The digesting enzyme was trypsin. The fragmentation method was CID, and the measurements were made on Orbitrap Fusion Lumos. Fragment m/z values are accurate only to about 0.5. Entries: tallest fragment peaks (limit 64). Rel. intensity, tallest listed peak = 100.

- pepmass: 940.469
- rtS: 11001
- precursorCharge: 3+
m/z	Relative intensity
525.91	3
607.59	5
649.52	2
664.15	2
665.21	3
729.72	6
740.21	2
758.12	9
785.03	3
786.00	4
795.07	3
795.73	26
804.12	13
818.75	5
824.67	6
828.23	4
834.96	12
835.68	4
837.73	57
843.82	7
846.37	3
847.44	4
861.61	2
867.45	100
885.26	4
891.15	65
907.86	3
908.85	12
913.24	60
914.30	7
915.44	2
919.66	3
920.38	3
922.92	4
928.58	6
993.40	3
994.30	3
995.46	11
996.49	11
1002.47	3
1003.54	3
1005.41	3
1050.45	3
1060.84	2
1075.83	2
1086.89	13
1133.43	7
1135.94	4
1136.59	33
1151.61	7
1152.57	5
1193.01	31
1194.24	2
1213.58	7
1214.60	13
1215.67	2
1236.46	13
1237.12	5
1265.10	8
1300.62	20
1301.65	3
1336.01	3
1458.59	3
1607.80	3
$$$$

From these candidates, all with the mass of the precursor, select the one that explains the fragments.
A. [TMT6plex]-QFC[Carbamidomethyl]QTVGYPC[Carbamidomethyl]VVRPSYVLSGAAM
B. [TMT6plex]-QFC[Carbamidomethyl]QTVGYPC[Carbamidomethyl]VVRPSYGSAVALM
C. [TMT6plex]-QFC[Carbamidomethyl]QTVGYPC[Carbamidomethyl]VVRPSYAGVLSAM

Final answer: A, [TMT6plex]-QFC[Carbamidomethyl]QTVGYPC[Carbamidomethyl]VVRPSYVLSGAAM. Count of matched b and y ions: 18 for A, 14 for B and 14 for C.

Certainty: high, 99%
Fragment ions: 665.21 [b3] | 804.12 [y15 2+] | 834.96 [b12 2+] | 913.24 [b13 2+] | 993.40 [b6] | 995.46 [y10] | 1050.45 [b7] | 1086.89 [b16 2+] | 1151.61 [y11] | 1152.57 [y11 13C] | 1193.01 [b18 2+] | 1213.58 [b8] | 1236.46 [b19 2+] | 1300.62 [b21 2+]